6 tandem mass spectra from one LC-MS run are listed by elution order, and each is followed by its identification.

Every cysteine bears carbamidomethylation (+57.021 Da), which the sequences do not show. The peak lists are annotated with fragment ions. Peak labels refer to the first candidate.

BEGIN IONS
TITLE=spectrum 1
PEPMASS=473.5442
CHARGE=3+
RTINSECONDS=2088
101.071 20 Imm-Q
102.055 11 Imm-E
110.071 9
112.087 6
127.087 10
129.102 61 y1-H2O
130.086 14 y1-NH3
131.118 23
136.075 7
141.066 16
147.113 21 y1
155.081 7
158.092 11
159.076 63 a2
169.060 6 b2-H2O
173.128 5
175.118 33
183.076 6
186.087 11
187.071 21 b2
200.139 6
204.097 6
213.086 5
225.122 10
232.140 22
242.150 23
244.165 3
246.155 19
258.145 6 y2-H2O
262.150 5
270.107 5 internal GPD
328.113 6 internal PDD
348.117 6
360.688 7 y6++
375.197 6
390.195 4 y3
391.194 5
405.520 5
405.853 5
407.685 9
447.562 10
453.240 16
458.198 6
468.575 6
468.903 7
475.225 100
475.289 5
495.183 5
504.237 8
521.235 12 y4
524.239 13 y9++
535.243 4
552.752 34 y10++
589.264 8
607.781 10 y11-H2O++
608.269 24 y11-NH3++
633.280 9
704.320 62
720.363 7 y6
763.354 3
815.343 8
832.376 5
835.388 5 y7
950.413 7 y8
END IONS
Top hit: DAQGPDDAKMNEK
Posterior probability: 0.99

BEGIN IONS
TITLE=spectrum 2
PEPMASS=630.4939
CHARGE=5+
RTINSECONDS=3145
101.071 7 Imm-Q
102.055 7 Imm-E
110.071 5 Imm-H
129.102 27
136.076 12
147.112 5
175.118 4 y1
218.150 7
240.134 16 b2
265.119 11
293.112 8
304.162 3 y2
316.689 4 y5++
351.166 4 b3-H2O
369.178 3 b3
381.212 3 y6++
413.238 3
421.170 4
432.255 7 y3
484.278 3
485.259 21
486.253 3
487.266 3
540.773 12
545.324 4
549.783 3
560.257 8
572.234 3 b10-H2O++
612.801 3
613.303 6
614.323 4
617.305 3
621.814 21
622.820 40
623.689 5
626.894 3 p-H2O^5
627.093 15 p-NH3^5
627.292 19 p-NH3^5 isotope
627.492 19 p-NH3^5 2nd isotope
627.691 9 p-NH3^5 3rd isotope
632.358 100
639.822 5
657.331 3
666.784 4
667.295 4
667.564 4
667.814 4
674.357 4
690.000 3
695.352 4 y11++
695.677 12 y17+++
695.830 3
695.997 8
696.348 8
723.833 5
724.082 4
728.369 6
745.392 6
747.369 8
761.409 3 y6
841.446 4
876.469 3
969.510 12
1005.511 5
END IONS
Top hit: (pyro)-QKENSDQNHPDNQQLKNEQEESIKER
Posterior probability: 0.90

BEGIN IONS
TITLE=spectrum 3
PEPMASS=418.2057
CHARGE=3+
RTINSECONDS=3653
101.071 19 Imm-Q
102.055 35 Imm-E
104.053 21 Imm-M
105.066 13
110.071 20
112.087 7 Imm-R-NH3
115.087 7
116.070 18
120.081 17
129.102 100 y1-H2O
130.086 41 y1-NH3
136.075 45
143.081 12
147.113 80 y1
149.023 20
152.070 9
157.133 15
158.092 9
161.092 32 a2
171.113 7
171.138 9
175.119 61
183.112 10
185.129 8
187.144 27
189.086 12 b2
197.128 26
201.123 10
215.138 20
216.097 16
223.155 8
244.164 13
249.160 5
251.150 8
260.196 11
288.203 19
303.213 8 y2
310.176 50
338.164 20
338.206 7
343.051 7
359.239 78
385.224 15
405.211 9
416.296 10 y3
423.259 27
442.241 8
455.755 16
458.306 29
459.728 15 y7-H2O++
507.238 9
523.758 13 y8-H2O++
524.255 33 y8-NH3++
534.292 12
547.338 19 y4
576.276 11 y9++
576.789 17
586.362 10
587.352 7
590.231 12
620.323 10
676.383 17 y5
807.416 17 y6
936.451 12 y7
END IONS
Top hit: TSQEMEMLRK
Posterior probability: 0.99

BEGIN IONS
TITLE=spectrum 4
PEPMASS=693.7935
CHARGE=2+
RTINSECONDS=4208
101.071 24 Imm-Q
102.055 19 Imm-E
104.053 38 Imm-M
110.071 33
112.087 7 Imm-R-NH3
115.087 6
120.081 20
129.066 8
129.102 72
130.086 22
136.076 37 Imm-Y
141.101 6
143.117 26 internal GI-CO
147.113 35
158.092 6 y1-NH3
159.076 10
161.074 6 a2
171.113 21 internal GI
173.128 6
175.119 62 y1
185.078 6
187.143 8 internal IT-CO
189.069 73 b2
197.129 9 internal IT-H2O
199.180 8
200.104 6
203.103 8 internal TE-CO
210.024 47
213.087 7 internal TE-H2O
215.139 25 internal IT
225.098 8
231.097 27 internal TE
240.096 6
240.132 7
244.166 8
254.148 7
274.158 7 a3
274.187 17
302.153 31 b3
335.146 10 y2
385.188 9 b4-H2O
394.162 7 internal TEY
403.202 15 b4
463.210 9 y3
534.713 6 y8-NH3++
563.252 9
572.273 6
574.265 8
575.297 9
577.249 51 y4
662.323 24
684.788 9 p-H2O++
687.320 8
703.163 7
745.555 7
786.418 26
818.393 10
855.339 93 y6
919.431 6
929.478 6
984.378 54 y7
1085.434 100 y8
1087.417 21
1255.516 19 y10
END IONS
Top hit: MGITEYN(deam)NQCR
Posterior probability: 0.98

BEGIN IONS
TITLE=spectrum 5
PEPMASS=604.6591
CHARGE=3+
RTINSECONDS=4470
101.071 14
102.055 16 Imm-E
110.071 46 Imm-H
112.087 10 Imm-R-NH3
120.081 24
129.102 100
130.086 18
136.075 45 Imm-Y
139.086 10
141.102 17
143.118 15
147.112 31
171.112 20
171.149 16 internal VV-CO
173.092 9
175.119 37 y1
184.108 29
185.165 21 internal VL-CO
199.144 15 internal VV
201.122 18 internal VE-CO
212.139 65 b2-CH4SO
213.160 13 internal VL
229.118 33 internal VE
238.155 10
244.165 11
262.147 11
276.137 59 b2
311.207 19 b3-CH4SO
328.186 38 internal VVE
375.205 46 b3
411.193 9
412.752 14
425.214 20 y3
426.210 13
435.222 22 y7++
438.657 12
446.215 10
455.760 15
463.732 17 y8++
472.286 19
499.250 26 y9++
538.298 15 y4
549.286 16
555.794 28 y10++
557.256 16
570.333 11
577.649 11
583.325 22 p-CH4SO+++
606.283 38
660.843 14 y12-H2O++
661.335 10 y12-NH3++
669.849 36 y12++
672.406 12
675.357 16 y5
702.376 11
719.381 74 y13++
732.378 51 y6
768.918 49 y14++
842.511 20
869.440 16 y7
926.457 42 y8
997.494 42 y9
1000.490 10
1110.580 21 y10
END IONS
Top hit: M(ox)KVVEVLAGHGHLYSR
Posterior probability: 0.99

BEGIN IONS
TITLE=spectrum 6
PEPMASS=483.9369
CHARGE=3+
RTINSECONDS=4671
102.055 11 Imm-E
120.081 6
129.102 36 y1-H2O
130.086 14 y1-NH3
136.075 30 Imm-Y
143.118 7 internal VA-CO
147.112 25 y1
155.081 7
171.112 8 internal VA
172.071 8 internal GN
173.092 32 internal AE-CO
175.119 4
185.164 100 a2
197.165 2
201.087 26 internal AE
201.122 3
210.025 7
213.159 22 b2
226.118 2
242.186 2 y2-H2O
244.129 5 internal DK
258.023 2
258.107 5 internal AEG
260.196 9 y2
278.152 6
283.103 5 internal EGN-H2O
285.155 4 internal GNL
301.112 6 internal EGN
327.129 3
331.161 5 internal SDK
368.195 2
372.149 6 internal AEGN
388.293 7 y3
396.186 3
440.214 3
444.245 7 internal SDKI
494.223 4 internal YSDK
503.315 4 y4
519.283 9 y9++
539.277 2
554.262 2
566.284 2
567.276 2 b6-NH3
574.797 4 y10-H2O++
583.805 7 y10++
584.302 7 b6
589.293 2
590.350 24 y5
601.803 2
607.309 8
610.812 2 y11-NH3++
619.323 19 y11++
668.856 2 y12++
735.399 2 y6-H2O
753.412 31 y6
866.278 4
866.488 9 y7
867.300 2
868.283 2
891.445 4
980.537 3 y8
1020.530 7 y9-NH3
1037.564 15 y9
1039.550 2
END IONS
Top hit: LVAEGNLYSDKIK
Posterior probability: 0.99

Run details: The sample originates from Homo sapiens. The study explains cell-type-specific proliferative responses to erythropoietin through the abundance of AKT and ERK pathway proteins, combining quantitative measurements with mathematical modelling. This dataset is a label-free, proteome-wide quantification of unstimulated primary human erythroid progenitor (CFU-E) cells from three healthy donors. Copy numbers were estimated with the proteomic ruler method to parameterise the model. Experimental condition: strain: primary erythroid progenitor (CFU-E) cells; material: whole cell lysate; clinical group: healthy donor; treatment: unstimulated, growth factor deprived; method: label-free LC-MS/MS, Q Exactive. Protease for the digest: trypsin. Acquired with HCD fragmentation.